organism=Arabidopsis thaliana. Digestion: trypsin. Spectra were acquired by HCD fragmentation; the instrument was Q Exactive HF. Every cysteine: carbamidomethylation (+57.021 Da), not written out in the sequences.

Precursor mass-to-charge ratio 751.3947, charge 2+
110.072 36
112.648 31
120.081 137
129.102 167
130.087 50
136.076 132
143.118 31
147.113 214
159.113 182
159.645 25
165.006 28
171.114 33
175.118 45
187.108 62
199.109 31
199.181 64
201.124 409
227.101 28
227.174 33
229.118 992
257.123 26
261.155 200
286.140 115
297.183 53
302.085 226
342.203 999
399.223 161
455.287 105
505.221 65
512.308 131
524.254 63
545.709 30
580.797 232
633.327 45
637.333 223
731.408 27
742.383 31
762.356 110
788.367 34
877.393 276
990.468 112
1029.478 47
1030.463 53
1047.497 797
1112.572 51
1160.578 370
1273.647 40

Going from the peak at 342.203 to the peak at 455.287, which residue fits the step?
The gap is 113.084, which matches leucine or isoleucine (L/I), residue mass 113.084.

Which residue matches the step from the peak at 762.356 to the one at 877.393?
Observed difference: 115.037. Matching residue: aspartate (D). Residue mass: 115.027.

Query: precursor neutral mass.
The expression (m/z − 1.00728) × 2 evaluates to 1500.775 Da.

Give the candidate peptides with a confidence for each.
DLLLGIDEKDENK, 0.90

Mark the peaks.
[(129.102, "y(1)-H2O"), (130.087, "y(1)-NH3"), (143.118, "int(LG-CO)"), (147.113, "y(1)"), (171.114, "int(LG)"), (199.181, "int(LL-CO)"), (201.124, "a(2)"), (227.174, "int(LL)"), (229.118, "b(2)"), (261.155, "y(2)"), (286.140, "int(GID)"), (342.203, "b(3)"), (399.223, "int(LGID)"), (455.287, "b(4)"), (505.221, "y(4)"), (512.308, "b(5)"), (524.254, "y(9)^2"), (580.797, "y(10)^2"), (633.327, "y(5)"), (637.333, "y(11)^2"), (742.383, "p-H2O^2"), (762.356, "y(6)"), (877.393, "y(7)"), (990.468, "y(8)"), (1029.478, "y(9)-H2O"), (1030.463, "y(9)-NH3"), (1047.497, "y(9)"), (1112.572, "b(10)"), (1160.578, "y(10)"), (1273.647, "y(11)")]